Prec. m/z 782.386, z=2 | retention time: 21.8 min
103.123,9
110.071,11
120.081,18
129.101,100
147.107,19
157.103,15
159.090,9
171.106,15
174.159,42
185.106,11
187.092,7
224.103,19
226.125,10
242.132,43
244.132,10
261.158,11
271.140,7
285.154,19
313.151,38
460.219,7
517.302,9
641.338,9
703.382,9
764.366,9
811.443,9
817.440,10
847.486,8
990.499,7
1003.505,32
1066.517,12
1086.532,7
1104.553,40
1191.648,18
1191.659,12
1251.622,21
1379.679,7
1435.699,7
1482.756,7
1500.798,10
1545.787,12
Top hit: [+26.0157]-ASGAFTGENSVEQIK - speculative, 35%
Measured neutral mass: 1562.757 Da
Explained peaks:
mz,ion
517.30,y4
817.44,y7
1003.51,y9
1104.55,y10
1251.62,y11
1379.68,y13
313.15,b4
460.22,b5
129.10,y1-H2O
224.10,b3-H2O
285.15,a4
120.08,imm(F)

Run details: Peptides were generated by digestion with trypsin.